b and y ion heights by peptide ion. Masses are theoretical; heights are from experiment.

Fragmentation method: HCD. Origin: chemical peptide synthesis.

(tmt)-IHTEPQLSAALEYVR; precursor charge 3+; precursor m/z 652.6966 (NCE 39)
175.119:0.300 [y1]
240.660:0.260 [b2^2]
274.187:0.050 [y2]
291.184:0.260 [b3^2]
343.254:0.490 [b1]
355.705:0.350 [b4^2]
404.232:0.400 [b5^2]
437.251:0.270 [y3]
468.261:0.450 [b6^2]
480.313:0.640 [b2]
524.803:0.060 [b7^2]
566.293:0.200 [y4]
568.319:0.050 [b8^2]
581.361:0.280 [b3]
603.838:0.020 [b9^2]
623.843:0.030 [y11^2]
679.377:0.230 [y5]
710.403:1.000 [b4]
750.414:0.340 [y6]
807.456:0.030 [b5]
821.452:0.330 [y7]
891.485:0.020 [b14^2]
908.484:0.810 [y8]
935.515:0.070 [b6]
1021.568:0.410 [y9]
1149.626:0.080 [y10]
1246.679:0.100 [y11]

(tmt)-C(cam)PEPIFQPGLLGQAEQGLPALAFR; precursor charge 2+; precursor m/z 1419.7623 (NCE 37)
175.119:0.100 [y1]
322.187:0.030 [y2]
390.201:1.000 [b1]
393.224:0.060 [y3]
487.254:0.070 [b2]
506.309:0.070 [y4]
616.296:0.760 [b3]
674.398:0.320 [y6]
713.349:0.120 [b4]
787.482:0.040 [y7]
826.433:0.300 [b5]
844.504:0.120 [y8]
869.486:0.060 [y17^2]
972.562:0.160 [y9]
973.501:0.280 [b6]
1101.560:0.350 [b7]
1172.642:0.070 [y11]
1255.634:0.030 [b9]
1357.722:0.130 [y13]
1368.718:0.030 [b10]
1470.806:0.070 [y14]
1583.890:0.030 [y15]
1640.912:0.050 [y16]
1737.965:0.200 [y17]

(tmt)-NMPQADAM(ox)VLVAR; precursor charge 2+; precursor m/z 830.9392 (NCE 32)
175.119:0.352 [y1]
246.156:0.074 [y2]
344.213:0.926 [b1]
345.224:0.093 [y3]
458.309:0.074 [y4]
475.254:1.000 [b2]
557.377:0.074 [y5]
572.306:0.037 [b3]
593.816:0.019 [y11^2]
659.336:0.019 [y12^2]
700.365:0.111 [b4]
771.402:0.111 [b5]
775.449:0.241 [y7]
886.429:0.556 [b6]
890.476:0.037 [y8]
957.466:0.111 [b7]
961.514:0.037 [y9]
1089.572:0.019 [y10]
1104.502:0.056 [b8]
1186.625:0.333 [y11]
1203.570:0.056 [b9]
1316.654:0.037 [b10]
1317.665:0.056 [y12]
1415.722:0.019 [b11]
1486.760:0.056 [b12]

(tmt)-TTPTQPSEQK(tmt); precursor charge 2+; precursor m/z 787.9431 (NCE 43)
331.218:0.810 [b1]
376.276:0.460 [y1]
432.266:0.660 [b2]
504.334:0.350 [y2]
630.366:0.180 [b4]
633.377:0.110 [y3]
720.409:0.160 [y4]
758.425:0.290 [b5]
817.462:1.000 [y5]
1143.621:0.230 [y8]

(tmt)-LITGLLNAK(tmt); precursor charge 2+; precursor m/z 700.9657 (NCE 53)
343.254:1.000 [b1]
376.276:0.160 [y1]
447.313:0.100 [y2]
456.338:0.220 [b2]
557.386:0.120 [b3]
561.356:0.050 [y3]
614.407:0.210 [b4]
674.440:0.030 [y4]
727.492:0.060 [b5]